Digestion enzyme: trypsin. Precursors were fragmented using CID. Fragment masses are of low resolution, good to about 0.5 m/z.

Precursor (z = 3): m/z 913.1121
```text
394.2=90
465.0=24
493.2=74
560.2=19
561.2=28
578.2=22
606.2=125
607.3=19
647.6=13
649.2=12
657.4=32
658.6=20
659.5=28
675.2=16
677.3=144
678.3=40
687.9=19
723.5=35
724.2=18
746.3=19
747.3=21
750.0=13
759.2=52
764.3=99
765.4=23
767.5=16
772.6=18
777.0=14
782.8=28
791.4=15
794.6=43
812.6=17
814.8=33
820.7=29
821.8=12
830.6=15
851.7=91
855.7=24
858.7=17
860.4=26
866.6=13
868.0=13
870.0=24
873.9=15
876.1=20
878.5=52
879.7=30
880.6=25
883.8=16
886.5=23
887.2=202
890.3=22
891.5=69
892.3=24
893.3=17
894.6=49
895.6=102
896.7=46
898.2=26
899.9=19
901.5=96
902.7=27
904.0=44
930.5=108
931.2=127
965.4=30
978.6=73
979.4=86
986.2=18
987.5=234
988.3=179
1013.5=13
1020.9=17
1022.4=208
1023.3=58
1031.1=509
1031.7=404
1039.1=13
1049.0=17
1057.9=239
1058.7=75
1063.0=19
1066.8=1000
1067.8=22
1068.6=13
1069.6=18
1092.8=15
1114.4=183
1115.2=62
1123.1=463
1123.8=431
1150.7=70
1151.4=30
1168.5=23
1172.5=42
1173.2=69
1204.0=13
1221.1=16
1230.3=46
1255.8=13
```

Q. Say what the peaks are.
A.
ion	m/z
y13++	723.5
y15++ +AA	794.6
y16++ +N	851.7
y17++ +A	887.2
y18++ +S	930.5
y19++ +N	987.5
y20++ +S	1031.1
y21++ +A	1066.8
y22++ +L	1123.1
y23++ +V	1172.5
y24++ +D	1230.3
b3 +DYD	394.2
b4 +V	493.2
b5 +L	606.2
b6 +A	677.3
b7 +S	764.3
b9 +NS	965.4
b8-H2O	860.4
y20-NH3++ or y20-H2O++	1022.4
b5 13C	607.3
b6 13C	678.3
b7 13C	765.4

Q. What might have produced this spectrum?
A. DYDVLASNSANAAATSNSQDIANRIR
Certainty: confident

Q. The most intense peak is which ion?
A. You are looking at y21++ at m/z 1066.8, which corresponds to the last 21 residues (ASNSANAAATSNSQDIANRIR), charge 2+.